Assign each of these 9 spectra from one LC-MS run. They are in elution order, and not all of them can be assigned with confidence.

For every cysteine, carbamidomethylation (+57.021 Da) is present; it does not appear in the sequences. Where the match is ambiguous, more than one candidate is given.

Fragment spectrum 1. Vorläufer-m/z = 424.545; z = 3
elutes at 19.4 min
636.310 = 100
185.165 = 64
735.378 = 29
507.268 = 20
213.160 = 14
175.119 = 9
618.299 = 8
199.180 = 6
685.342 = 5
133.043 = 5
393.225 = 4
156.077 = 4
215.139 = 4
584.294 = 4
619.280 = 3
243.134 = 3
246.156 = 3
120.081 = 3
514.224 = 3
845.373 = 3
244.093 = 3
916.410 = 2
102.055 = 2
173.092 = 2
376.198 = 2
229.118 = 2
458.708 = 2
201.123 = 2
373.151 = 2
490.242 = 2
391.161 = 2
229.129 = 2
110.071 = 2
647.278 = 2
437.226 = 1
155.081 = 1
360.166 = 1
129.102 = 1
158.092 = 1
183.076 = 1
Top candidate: LLEACTFH(ox)KH (0.35)
Assigned peaks:
636.310 = 100 [parent^2+]
185.165 = 64 [unassigned]
735.378 = 29 [unassigned]
507.268 = 20 [unassigned]
213.160 = 14 [unassigned]
175.119 = 9 [unassigned]
618.299 = 8 [unassigned]
199.180 = 6 [a2]
685.342 = 5 [y5]
133.043 = 5 [imm C(cam)]
393.225 = 4 [unassigned]
156.077 = 4 [y1]
215.139 = 4 [unassigned]
584.294 = 4 [y4]
619.280 = 3 [unassigned]
243.134 = 3 [unassigned]
246.156 = 3 [unassigned]
120.081 = 3 [imm F]
514.224 = 3 [y8-18^2+]
845.373 = 3 [y6]
244.093 = 3 [unassigned]
916.410 = 2 [y7]
102.055 = 2 [imm E]
173.092 = 2 [unassigned]
376.198 = 2 [unassigned]
229.118 = 2 [unassigned]
458.708 = 2 [y7^2+]
201.123 = 2 [unassigned]
373.151 = 2 [unassigned]
490.242 = 2 [unassigned]
391.161 = 2 [unassigned]
229.129 = 2 [unassigned]
110.071 = 2 [imm H]
647.278 = 2 [unassigned]
437.226 = 1 [y3]
155.081 = 1 [unassigned]
360.166 = 1 [unassigned]
129.102 = 1 [unassigned]
158.092 = 1 [unassigned]
183.076 = 1 [unassigned]

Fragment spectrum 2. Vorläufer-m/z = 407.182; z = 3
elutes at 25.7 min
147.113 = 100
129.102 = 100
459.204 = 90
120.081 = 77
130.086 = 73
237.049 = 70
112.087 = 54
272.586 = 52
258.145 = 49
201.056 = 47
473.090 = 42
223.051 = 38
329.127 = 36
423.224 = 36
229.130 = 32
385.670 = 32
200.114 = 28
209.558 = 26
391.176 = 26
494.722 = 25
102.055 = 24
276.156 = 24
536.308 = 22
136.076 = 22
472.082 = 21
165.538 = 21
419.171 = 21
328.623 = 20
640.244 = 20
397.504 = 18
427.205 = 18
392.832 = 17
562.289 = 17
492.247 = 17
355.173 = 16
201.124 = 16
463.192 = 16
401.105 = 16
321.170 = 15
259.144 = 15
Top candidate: M(ox)RDVILFEK plus an iron(III) ion in place of three protons (+52.911 Da), site not determined (0.90)
From protein: Plasminogen (Plg, P20918)
Assigned peaks:
147.113 = 100 [y1]
129.102 = 100 [y1-18]
459.204 = 90 [unassigned]
120.081 = 77 [imm F]
130.086 = 73 [y1-17]
237.049 = 70 [unassigned]
112.087 = 54 [imm R-17]
272.586 = 52 [unassigned]
258.145 = 49 [y2-18]
201.056 = 47 [unassigned]
473.090 = 42 [unassigned]
223.051 = 38 [unassigned]
329.127 = 36 [unassigned]
423.224 = 36 [y3]
229.130 = 32 [unassigned]
385.670 = 32 [unassigned]
200.114 = 28 [unassigned]
209.558 = 26 [unassigned]
391.176 = 26 [unassigned]
494.722 = 25 [unassigned]
102.055 = 24 [imm E]
276.156 = 24 [y2]
536.308 = 22 [y4]
136.076 = 22 [unassigned]
472.082 = 21 [b3]
165.538 = 21 [unassigned]
419.171 = 21 [unassigned]
328.623 = 20 [unassigned]
640.244 = 20 [unassigned]
397.504 = 18 [unassigned]
427.205 = 18 [unassigned]
392.832 = 17 [unassigned]
562.289 = 17 [unassigned]
492.247 = 17 [unassigned]
355.173 = 16 [unassigned]
201.124 = 16 [unassigned]
463.192 = 16 [unassigned]
401.105 = 16 [unassigned]
321.170 = 15 [unassigned]
259.144 = 15 [unassigned]

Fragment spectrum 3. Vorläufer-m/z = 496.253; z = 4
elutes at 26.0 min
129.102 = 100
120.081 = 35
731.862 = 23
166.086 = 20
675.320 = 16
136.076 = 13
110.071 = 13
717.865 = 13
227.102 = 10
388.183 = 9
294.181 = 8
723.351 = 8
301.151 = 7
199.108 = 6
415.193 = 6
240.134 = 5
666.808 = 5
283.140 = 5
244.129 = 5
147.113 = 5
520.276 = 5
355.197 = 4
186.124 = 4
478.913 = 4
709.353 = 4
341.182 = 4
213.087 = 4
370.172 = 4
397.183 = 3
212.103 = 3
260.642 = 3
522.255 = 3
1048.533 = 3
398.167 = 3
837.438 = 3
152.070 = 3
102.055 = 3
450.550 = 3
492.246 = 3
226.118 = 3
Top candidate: (fo)-SGKNPNHFRPEGLPEKF (0.25); else S(fo)GKNPNHFRPEGLPEKF (0.05); else SGK(fo)NPNHFRPEGLPEKF (0.05)
Assigned peaks (first sequence):
129.102 = 100 [unassigned]
120.081 = 35 [imm F]
731.862 = 23 [b13^2+]
166.086 = 20 [y1]
675.320 = 16 [b12^2+]
136.076 = 13 [unassigned]
110.071 = 13 [imm H]
717.865 = 13 [unassigned]
227.102 = 10 [int(PE)]
388.183 = 9 [unassigned]
294.181 = 8 [y2]
723.351 = 8 [b13-17^2+]
301.151 = 7 [b3]
199.108 = 6 [int(PE-28)]
415.193 = 6 [b4]
240.134 = 5 [unassigned]
666.808 = 5 [b12-17^2+]
283.140 = 5 [b3-18]
244.129 = 5 [unassigned]
147.113 = 5 [unassigned]
520.276 = 5 [y4]
355.197 = 4 [int(PEK)]
186.124 = 4 [int(GK)]
478.913 = 4 [unassigned]
709.353 = 4 [unassigned]
341.182 = 4 [unassigned]
213.087 = 4 [unassigned]
370.172 = 4 [unassigned]
397.183 = 3 [b4-18]
212.103 = 3 [int(NP)]
260.642 = 3 [y4^2+]
522.255 = 3 [unassigned]
1048.533 = 3 [unassigned]
398.167 = 3 [b4-17]
837.438 = 3 [unassigned]
152.070 = 3 [unassigned]
102.055 = 3 [imm E]
450.550 = 3 [b12^3+]
492.246 = 3 [unassigned]
226.118 = 3 [unassigned]

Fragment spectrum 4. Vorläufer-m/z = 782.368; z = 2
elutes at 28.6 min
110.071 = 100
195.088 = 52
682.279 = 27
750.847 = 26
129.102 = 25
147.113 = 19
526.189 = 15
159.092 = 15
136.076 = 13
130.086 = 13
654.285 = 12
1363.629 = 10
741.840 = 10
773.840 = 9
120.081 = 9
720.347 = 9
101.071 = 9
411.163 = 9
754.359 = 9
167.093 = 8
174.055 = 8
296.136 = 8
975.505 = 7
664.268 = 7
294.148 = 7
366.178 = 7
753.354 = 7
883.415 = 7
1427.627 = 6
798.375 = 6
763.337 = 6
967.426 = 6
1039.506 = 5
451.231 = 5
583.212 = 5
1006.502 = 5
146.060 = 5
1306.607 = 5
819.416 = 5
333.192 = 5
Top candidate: LN(deam)HQMEGLAFQM(ox)K (0.30); else LN(deam)HQM(ox)EGLAFQMK (0.10)
Assigned peaks (first sequence):
110.071 = 100 [imm H]
195.088 = 52 [unassigned]
682.279 = 27 [unassigned]
750.847 = 26 [unassigned]
129.102 = 25 [y1-18]
147.113 = 19 [y1]
526.189 = 15 [unassigned]
159.092 = 15 [unassigned]
136.076 = 13 [unassigned]
130.086 = 13 [y1-17]
654.285 = 12 [unassigned]
1363.629 = 10 [unassigned]
741.840 = 10 [unassigned]
773.840 = 9 [parent-17^2+]
120.081 = 9 [imm F]
720.347 = 9 [unassigned]
101.071 = 9 [imm Q]
411.163 = 9 [unassigned]
754.359 = 9 [unassigned]
167.093 = 8 [unassigned]
174.055 = 8 [unassigned]
296.136 = 8 [unassigned]
975.505 = 7 [unassigned]
664.268 = 7 [unassigned]
294.148 = 7 [y2]
366.178 = 7 [b3]
753.354 = 7 [unassigned]
883.415 = 7 [unassigned]
1427.627 = 6 [unassigned]
798.375 = 6 [unassigned]
763.337 = 6 [unassigned]
967.426 = 6 [unassigned]
1039.506 = 5 [unassigned]
451.231 = 5 [unassigned]
583.212 = 5 [unassigned]
1006.502 = 5 [y9-64]
146.060 = 5 [unassigned]
1306.607 = 5 [unassigned]
819.416 = 5 [unassigned]
333.192 = 5 [unassigned]

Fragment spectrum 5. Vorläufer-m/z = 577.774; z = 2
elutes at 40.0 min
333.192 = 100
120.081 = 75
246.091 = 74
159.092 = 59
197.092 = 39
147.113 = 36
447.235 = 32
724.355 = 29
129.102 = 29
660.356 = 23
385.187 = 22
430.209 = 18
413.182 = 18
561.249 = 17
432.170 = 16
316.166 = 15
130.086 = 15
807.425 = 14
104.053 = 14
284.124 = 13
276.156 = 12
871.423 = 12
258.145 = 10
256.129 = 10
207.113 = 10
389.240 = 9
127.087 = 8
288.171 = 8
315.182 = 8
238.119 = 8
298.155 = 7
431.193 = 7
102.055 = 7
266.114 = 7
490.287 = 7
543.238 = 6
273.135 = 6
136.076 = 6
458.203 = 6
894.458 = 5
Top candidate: VN(-nh3)SFM(ox)STLEK (0.75)
Assigned peaks:
333.192 = 100 [unassigned]
120.081 = 75 [imm F]
246.091 = 74 [unassigned]
159.092 = 59 [unassigned]
197.092 = 39 [b2]
147.113 = 36 [y1]
447.235 = 32 [unassigned]
724.355 = 29 [y6]
129.102 = 29 [y1-18]
660.356 = 23 [y6-64]
385.187 = 22 [unassigned]
430.209 = 18 [unassigned]
413.182 = 18 [b4-18]
561.249 = 17 [unassigned]
432.170 = 16 [unassigned]
316.166 = 15 [unassigned]
130.086 = 15 [y1-17]
807.425 = 14 [y7-64]
104.053 = 14 [imm M]
284.124 = 13 [b3]
276.156 = 12 [y2]
871.423 = 12 [y7]
258.145 = 10 [y2-18]
256.129 = 10 [a3]
207.113 = 10 [unassigned]
389.240 = 9 [y3]
127.087 = 8 [unassigned]
288.171 = 8 [unassigned]
315.182 = 8 [unassigned]
238.119 = 8 [unassigned]
298.155 = 7 [unassigned]
431.193 = 7 [b4]
102.055 = 7 [imm E]
266.114 = 7 [b3-18]
490.287 = 7 [y4]
543.238 = 6 [unassigned]
273.135 = 6 [unassigned]
136.076 = 6 [unassigned]
458.203 = 6 [unassigned]
894.458 = 5 [y8-64]

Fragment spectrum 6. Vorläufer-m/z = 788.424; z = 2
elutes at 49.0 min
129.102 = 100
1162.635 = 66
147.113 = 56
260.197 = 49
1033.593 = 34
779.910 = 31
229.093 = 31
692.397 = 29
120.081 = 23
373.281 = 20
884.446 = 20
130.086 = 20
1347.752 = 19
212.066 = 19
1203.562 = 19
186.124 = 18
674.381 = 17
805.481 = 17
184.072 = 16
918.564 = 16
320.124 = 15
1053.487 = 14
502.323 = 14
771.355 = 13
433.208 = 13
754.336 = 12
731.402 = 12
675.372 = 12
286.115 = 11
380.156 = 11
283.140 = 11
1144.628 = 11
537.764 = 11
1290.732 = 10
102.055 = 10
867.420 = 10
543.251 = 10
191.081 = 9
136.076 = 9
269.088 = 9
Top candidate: NNGKEDLIW(kyn)EILK (0.90)
Intensity explained: 87%
From protein: Serotransferrin (Tf, Q921I1)
Order not shown by the fragments: none
Assigned peaks:
129.102 = 100 [y1-18]
1162.635 = 66 [y9]
147.113 = 56 [y1]
260.197 = 49 [y2]
1033.593 = 34 [y8]
779.910 = 31 [parent-17^2+]
229.093 = 31 [b2]
692.397 = 29 [y5]
120.081 = 23 [unassigned]
373.281 = 20 [y3]
884.446 = 20 [b8]
130.086 = 20 [y1-17]
1347.752 = 19 [y11]
212.066 = 19 [b2-17]
1203.562 = 19 [b10]
186.124 = 18 [int(GK)]
674.381 = 17 [y11^2+]
805.481 = 17 [y6]
184.072 = 16 [unassigned]
918.564 = 16 [y7]
320.124 = 15 [int(W(kyn)E)]
1053.487 = 14 [unassigned]
502.323 = 14 [y4]
771.355 = 13 [unassigned]
433.208 = 13 [int(IW(kyn)E)]
754.336 = 12 [b7-17]
731.402 = 12 [y12^2+]
675.372 = 12 [y5-17]
286.115 = 11 [b3]
380.156 = 11 [unassigned]
283.140 = 11 [unassigned]
1144.628 = 11 [y9-18]
537.764 = 11 [b9^2+]
1290.732 = 10 [y10]
102.055 = 10 [imm E]
867.420 = 10 [b8-17]
543.251 = 10 [b5]
191.081 = 9 [unassigned]
136.076 = 9 [unassigned]
269.088 = 9 [b3-17]

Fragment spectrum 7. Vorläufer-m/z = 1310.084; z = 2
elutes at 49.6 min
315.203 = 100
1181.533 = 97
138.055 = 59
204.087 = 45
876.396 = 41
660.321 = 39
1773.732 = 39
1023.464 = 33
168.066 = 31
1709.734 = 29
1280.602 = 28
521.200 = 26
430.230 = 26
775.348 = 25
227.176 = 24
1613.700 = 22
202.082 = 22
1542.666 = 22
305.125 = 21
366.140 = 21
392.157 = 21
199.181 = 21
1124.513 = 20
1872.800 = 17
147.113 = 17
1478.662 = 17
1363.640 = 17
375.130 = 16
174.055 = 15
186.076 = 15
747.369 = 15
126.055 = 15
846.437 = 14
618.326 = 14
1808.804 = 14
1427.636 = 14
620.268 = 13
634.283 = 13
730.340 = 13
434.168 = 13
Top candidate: LLSNW(kyn)EVCADM(ox)VGTFTDTEDPAK (0.85)
Intensity explained: 77%
From protein: Retinol-binding protein 4 (Rbp4, Q00724)
Order not shown by the fragments: S3-W5, T18-E19, P21-A22
Assigned peaks:
315.203 = 100 [y3]
1181.533 = 97 [y11]
138.055 = 59 [unassigned]
204.087 = 45 [unassigned]
876.396 = 41 [y8]
660.321 = 39 [y6]
1773.732 = 39 [y16]
1023.464 = 33 [y9]
168.066 = 31 [unassigned]
1709.734 = 29 [y16-64]
1280.602 = 28 [y12]
521.200 = 26 [int(SNW(kyn)E)]
430.230 = 26 [y4]
775.348 = 25 [y7]
227.176 = 24 [b2]
1613.700 = 22 [y15]
202.082 = 22 [int(SN)]
1542.666 = 22 [y14]
305.125 = 21 [int(NW(kyn))]
366.140 = 21 [unassigned]
392.157 = 21 [int(SNW(kyn))]
199.181 = 21 [a2]
1124.513 = 20 [y10]
1872.800 = 17 [y17]
147.113 = 17 [y1]
1478.662 = 17 [y14-64]
1363.640 = 17 [y13-64]
375.130 = 16 [unassigned]
174.055 = 15 [unassigned]
186.076 = 15 [unassigned]
747.369 = 15 [b6]
126.055 = 15 [unassigned]
846.437 = 14 [b7]
618.326 = 14 [b5]
1808.804 = 14 [y17-64]
1427.636 = 14 [y13]
620.268 = 13 [unassigned]
634.283 = 13 [unassigned]
730.340 = 13 [b6-17]
434.168 = 13 [int(NW(kyn)E)]

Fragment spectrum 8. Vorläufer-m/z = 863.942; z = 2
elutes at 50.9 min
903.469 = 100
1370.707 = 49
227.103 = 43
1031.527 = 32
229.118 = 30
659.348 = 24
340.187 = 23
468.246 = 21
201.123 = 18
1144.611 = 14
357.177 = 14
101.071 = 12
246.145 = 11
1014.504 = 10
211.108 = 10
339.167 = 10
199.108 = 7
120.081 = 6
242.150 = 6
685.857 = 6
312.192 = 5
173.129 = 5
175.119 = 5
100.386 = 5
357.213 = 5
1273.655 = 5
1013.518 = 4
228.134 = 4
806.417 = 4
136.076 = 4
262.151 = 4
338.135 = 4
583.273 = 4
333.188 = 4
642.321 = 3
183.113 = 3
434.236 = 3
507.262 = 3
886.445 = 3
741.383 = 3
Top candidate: (fo)-SLQPEIQPFPQTASR (0.60); else S(fo)LQPEIQPFPQTASR (0.25)
From protein: Histidine-rich glycoprotein (Hrg, Q9ESB3)
Assigned peaks (first sequence):
903.469 = 100 [y8]
1370.707 = 49 [y12]
227.103 = 43 [int(PE)]
1031.527 = 32 [y9]
229.118 = 30 [b2]
659.348 = 24 [y6]
340.187 = 23 [int(PEI)]
468.246 = 21 [int(LQPE)]
201.123 = 18 [a2]
1144.611 = 14 [y10]
357.177 = 14 [b3]
101.071 = 12 [imm Q]
246.145 = 11 [unassigned]
1014.504 = 10 [y9-17]
211.108 = 10 [b2-18]
339.167 = 10 [b3-18]
199.108 = 7 [int(PE-28)]
120.081 = 6 [imm F]
242.150 = 6 [int(LQ)]
685.857 = 6 [y12^2+]
312.192 = 5 [unassigned]
173.129 = 5 [unassigned]
175.119 = 5 [y1]
100.386 = 5 [unassigned]
357.213 = 5 [unassigned]
1273.655 = 5 [y11]
1013.518 = 4 [y9-18]
228.134 = 4 [unassigned]
806.417 = 4 [y7]
136.076 = 4 [unassigned]
262.151 = 4 [y2]
338.135 = 4 [unassigned]
583.273 = 4 [b5]
333.188 = 4 [y3]
642.321 = 3 [y6-17]
183.113 = 3 [unassigned]
434.236 = 3 [y4]
507.262 = 3 [y9-18^2+]
886.445 = 3 [y8-17]
741.383 = 3 [unassigned]

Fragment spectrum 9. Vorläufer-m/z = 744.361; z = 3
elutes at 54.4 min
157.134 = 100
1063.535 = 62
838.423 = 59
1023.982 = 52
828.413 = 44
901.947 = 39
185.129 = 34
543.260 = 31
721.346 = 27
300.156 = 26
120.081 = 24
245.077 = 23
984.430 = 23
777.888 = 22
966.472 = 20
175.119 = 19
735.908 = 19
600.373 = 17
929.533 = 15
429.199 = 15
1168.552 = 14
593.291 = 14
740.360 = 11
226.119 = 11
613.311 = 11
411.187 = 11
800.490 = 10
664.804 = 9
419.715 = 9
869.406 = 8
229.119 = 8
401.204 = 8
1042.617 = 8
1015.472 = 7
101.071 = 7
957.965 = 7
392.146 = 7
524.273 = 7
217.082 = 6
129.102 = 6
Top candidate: ALDEFTIIQDPQPQYQFR with a sodium ion in place of a proton (+21.982 Da) (unlocalised) (0.90)
Assigned peaks:
157.134 = 100 [a2]
1063.535 = 62 [y8]
838.423 = 59 [y6]
1023.982 = 52 [y16^2+]
828.413 = 44 [y13^2+]
901.947 = 39 [y14^2+]
185.129 = 34 [b2]
543.260 = 31 [unassigned]
721.346 = 27 [y11^2+]
300.156 = 26 [b3]
120.081 = 24 [imm F]
245.077 = 23 [int(DE)]
984.430 = 23 [unassigned]
777.888 = 22 [y12^2+]
966.472 = 20 [unassigned]
175.119 = 19 [y1]
735.908 = 19 [unassigned]
600.373 = 17 [unassigned]
929.533 = 15 [unassigned]
429.199 = 15 [b4]
1168.552 = 14 [b10]
593.291 = 14 [unassigned]
740.360 = 11 [unassigned]
226.119 = 11 [int(PQ)]
613.311 = 11 [y4]
411.187 = 11 [b4-18]
800.490 = 10 [unassigned]
664.804 = 9 [y10^2+]
419.715 = 9 [y6^2+]
869.406 = 8 [unassigned]
229.119 = 8 [int(LD)]
401.204 = 8 [a4]
1042.617 = 8 [unassigned]
1015.472 = 7 [y16-17^2+]
101.071 = 7 [imm Q]
957.965 = 7 [y15-17^2+]
392.146 = 7 [int(DEF)]
524.273 = 7 [unassigned]
217.082 = 6 [int(DE-28)]
129.102 = 6 [unassigned]

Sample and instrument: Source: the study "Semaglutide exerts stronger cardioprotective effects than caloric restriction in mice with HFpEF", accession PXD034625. Sample: Mus musculus. Aged female mice were fed a high-fat diet with angiotensin II infusion to model HFpEF, then treated with semaglutide, vehicle or pair feeding, and compared with chow controls. Left ventricle and plasma proteomes were measured. The sample: material: blood plasma. The sample was digested using trypsin. The spectra were recorded with HCD fragmentation.